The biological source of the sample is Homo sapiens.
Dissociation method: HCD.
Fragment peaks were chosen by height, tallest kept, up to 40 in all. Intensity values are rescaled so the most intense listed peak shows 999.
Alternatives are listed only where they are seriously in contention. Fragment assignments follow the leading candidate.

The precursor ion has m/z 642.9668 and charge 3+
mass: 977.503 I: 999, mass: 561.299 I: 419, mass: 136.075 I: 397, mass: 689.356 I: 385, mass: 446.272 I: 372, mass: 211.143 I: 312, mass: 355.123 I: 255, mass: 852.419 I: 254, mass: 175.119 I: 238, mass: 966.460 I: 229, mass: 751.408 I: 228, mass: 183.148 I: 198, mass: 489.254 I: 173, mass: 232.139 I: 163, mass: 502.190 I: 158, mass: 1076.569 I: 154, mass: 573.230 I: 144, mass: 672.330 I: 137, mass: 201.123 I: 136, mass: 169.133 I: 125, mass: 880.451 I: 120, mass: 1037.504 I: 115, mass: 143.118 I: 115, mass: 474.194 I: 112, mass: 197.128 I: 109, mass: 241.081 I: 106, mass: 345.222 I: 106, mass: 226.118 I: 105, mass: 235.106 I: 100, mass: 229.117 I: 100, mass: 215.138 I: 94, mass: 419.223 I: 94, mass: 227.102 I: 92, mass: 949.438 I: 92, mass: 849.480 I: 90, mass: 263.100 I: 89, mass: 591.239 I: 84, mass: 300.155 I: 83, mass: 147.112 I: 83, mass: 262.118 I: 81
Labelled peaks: 561.299 y5 | 136.075 imm Y | 689.356 y6 | 446.272 y4 | 355.123 b3-H2O | 852.419 y7 | 175.119 y1 | 966.460 y8 | 232.139 y2 | 502.190 b4-H2O | 573.230 b5-H2O | 672.330 y6-NH3 | 201.123 internal VE-CO | 1037.504 y9 | 197.128 internal TI-H2O | 241.081 b2-H2O | 345.222 y3 | 229.117 internal VE | 215.138 internal TI | 949.438 y8-NH3 | 591.239 b5 | 300.155 internal AVE | 262.118 internal NF
Possible peptides:
#1 EENFAVEAANYQDTIGR (near certain, 99%)
Modifications: none; Elemental formula: C82H123N23O31; Monoisotopic mass: 1925.8755 Da; Share of listed intensity explained: 57%; Organism: Homo sapiens; Precursor neutral mass: 1925.879 Da